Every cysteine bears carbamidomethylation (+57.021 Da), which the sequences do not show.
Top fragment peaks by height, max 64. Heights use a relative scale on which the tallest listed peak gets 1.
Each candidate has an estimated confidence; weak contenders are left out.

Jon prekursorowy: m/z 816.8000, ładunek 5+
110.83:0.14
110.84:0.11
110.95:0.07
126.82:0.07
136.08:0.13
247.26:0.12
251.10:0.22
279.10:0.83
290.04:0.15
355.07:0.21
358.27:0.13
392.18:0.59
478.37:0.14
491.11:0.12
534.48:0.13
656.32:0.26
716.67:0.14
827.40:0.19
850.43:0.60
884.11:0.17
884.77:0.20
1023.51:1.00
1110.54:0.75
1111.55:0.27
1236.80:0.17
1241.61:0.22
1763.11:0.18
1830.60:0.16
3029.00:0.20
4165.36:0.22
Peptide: [Acetyl]-SIKYSIWCSTEHGNKRLDSAFRCMSSKGPVYLLF
Estimated confidence: tentative, 60%
Could also be: something else, tentative, 40%
Precursor neutral mass: 4078.964 Da
Fragment ions: 136.08 = immonium Y | 1110.54 = b28^3+

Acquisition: This one is from Homo sapiens. Frag. method: HCD.